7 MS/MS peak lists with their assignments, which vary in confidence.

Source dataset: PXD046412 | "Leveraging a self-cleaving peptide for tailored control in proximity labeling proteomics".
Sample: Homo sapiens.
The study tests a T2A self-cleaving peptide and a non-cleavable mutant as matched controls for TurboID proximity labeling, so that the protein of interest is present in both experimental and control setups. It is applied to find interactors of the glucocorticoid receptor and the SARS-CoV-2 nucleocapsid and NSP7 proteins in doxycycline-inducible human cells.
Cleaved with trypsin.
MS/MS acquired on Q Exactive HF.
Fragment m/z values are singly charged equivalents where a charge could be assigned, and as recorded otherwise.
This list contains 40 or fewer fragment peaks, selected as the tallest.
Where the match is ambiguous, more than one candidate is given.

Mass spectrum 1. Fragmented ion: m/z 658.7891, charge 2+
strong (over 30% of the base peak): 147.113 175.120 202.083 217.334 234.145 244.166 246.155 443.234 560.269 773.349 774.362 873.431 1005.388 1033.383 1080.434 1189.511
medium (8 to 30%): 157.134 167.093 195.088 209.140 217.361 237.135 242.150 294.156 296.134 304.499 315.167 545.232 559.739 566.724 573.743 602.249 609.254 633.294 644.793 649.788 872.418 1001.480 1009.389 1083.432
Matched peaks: -
Top hit: none found

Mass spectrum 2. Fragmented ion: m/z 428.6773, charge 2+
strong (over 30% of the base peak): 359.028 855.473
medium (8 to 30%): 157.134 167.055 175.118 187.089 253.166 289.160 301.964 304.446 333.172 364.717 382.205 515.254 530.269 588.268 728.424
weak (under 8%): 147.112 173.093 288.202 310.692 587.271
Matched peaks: -
Top hit: unknown

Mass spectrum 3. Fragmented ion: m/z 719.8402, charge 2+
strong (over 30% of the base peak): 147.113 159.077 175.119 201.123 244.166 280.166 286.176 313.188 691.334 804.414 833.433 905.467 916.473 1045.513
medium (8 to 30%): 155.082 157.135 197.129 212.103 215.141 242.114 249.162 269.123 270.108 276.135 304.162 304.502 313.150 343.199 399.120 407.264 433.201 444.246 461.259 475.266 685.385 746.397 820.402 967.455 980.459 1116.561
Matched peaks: -
Top hit: unidentified

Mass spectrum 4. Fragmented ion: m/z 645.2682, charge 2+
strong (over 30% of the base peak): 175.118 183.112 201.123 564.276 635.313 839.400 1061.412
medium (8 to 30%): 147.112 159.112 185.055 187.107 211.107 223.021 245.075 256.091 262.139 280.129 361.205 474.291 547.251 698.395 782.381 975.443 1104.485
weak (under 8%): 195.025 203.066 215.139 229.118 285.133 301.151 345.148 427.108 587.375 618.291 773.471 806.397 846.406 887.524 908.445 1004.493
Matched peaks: -
Top hit: no confident match

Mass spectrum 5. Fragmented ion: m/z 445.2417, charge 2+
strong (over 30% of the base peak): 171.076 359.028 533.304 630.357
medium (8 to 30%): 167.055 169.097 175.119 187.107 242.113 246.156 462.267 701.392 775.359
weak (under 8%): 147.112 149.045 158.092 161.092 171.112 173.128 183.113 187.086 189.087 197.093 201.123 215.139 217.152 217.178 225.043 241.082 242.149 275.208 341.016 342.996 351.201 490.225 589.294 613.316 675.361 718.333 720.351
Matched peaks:
* 175.119 = y1
* 462.267 = y4
* 533.304 = y5
* 630.357 = y6
* 701.392 = y7
* 351.201 = y7^2+
* 189.087 = b2
* 158.092 = y1-NH3
* 171.076 = b2-H2O
* 242.113 = b3-H2O
* 161.092 = a2
* 169.097 = int AP
* 173.128 = int SL-CO
* 183.113 = int SL-H2O
* 201.123 = int SL
Top hit: STAPASLSR (highly likely)

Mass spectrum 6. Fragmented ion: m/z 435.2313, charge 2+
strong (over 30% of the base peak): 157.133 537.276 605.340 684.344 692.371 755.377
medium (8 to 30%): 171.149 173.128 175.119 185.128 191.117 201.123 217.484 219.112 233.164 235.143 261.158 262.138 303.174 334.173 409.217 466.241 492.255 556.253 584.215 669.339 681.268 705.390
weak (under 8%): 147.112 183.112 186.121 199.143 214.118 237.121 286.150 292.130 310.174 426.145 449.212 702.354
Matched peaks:
* 175.119 = y1
* 409.217 = y3
* 556.253 = y4
* 669.339 = y5
* 201.123 = b2
* 492.255 = y4-CH4SO
* 605.340 = y5-CH4SO
* 692.371 = y6-CH4SO
* 183.112 = b2-H2O
* 173.128 = a2
Top hit: LSLM[Oxidation]YAR (more likely than not)

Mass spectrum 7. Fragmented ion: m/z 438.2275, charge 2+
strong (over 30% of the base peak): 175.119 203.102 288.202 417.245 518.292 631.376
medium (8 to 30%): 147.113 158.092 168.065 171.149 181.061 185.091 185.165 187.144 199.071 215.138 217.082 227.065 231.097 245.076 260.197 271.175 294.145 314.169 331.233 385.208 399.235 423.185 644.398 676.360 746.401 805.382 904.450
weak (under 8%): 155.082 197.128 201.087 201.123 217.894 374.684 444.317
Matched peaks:
* 175.119 = y1
* 288.202 = y2
* 417.245 = y3
* 518.292 = y4
* 631.376 = y5
* 746.401 = y6
* 245.076 = b2
* 158.092 = y1-NH3
* 271.175 = y2-NH3
* 399.235 = y3-H2O
* 227.065 = b2-H2O
* 217.082 = a2
* 187.144 = int LT-CO
* 197.128 = int LT-H2O
* 203.102 = int TE-CO
* 215.138 = int LT
* 231.097 = int TE
Top hit: EDLTEIR (almost certain)